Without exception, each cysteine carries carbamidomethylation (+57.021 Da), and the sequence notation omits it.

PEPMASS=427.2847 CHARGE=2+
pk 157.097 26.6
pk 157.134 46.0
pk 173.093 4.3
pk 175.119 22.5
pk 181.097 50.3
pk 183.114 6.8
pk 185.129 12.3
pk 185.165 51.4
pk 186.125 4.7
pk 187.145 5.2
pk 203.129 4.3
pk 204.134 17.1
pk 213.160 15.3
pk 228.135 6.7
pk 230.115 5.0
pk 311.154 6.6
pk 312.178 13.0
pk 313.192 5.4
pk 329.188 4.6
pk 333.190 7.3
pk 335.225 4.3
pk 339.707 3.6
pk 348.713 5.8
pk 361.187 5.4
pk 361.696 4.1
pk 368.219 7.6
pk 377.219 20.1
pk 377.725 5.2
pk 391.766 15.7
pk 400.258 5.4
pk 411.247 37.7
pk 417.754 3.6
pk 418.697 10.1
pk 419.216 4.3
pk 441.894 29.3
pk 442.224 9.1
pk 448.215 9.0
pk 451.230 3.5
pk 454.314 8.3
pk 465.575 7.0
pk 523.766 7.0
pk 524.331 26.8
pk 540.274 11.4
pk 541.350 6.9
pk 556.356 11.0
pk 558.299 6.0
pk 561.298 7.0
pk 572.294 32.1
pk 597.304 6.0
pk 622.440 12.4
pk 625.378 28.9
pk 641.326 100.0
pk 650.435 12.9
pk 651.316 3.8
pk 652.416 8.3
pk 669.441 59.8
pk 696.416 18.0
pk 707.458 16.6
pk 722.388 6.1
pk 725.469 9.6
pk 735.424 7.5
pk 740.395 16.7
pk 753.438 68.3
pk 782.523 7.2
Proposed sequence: ALLRPVGK
Posterior probability: 0.99
Calculated monoisotopic mass: 852.5545 Da | Error: +0.4 ppm | Explained intensity: 24% | Backbone bonds with an ion: 6 of 7 | Source protein: Fumarate hydratase (EYH37_02275, A0A9D0YQL9) | Measured neutral mass: 852.555 Da | Residues the ladder does not order: P5-V6
Peak identities: 157.134 is a2, 185.129 is b2, 186.125 is y2-H2O, 204.134 is y2, 335.225 is y6(2+), 391.766 is y7(2+), 400.258 is y4, 454.314 is b4, 556.356 is y5, 622.440 is a6, 650.435 is b6, 652.416 is y6-NH3, 669.441 is y6, 707.458 is b7, 782.523 is y7

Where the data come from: Material from Aquifex aeolicus was analysed. Sample details: strain: VF5; material: cells; medium: SME mineral medium with H2/CO2 and thiosulfate; time: late exponential phase; extract: soluble fraction. Protease used: trypsin. Data were collected with HCD fragmentation on Q Exactive.